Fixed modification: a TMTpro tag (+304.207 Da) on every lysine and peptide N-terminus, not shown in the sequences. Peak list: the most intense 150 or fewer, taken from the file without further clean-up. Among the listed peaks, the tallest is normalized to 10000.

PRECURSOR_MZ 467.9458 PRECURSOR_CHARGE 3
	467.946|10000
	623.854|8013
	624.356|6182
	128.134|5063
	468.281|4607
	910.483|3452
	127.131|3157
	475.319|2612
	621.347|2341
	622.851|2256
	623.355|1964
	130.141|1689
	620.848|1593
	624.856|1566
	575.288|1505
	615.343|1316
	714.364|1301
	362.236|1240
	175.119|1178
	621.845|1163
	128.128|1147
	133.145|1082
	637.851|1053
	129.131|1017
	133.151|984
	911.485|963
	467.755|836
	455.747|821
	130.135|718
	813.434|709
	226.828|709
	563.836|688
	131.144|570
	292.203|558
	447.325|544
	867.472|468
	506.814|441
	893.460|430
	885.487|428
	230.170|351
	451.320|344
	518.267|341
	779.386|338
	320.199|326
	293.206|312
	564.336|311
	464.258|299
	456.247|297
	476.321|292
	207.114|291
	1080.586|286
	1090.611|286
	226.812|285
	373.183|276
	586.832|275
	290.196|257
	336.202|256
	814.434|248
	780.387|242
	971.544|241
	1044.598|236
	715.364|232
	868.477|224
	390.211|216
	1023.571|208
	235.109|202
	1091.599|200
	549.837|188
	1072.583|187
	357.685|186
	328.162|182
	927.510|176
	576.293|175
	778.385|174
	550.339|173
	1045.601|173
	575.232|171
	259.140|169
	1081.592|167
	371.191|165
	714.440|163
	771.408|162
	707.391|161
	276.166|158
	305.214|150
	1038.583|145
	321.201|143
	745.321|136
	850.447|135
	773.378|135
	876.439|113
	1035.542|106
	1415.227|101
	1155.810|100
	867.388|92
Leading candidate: GLPVRGQNTR
Match probability: 99%
Mods: only the fixed ones
Chemical formula: C53[13C]7H105N19[15N]2O17
Monoisotopic mass: 1400.8173 Da
Mass error: -1.2 ppm
Matched intensity: 56%
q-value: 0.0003
Protein match: Small ribosomal subunit protein uS13 (rpsM, Q6MJ33)
Neutral mass: 1400.816 Da
Stretches of unproven order: P3-R5
Fragment assignments:
parent+++	467.946
tag reporter	128.134
parent+++ isotope	468.281
y8-NH3	910.483
tag reporter	127.131
b2	475.319
tag reporter	130.141
y5	575.288
y6-NH3	714.364
b1	362.236
y1	175.119
tag reporter	128.128
tag reporter	133.145
tag reporter	129.131
tag reporter	133.151
y8-NH3 isotope	911.485
y8-NH3++	455.747
tag reporter	130.135
y7-NH3	813.434
b8++	563.836
tag reporter	131.144
a2	447.325
b7++	506.814
y4	518.267
b8++ isotope	564.336
y8++	464.258
y8-NH3++ isotope	456.247
b2 isotope	476.321
y3-NH3	373.183
y7-NH3 isotope	814.434
y6-NH3 isotope	715.364
y3	390.211
y9-NH3	1023.571
y6-NH3++	357.685
y8	927.510
y5 isotope	576.293
y2-NH3	259.140
y2	276.166
cleaved tag	305.214

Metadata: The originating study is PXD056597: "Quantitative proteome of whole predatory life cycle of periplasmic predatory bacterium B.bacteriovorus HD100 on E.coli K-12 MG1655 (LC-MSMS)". This sample is of Bdellovibrio bacteriovorus HD100 origin. The sample: strain: HD100 and K-12 MG1655; material: cell pellet; genotype: wild type; medium: Ca/HEPES buffer. Peptides were generated by digestion with trypsin. The mass spectrometer was Orbitrap Fusion Lumos.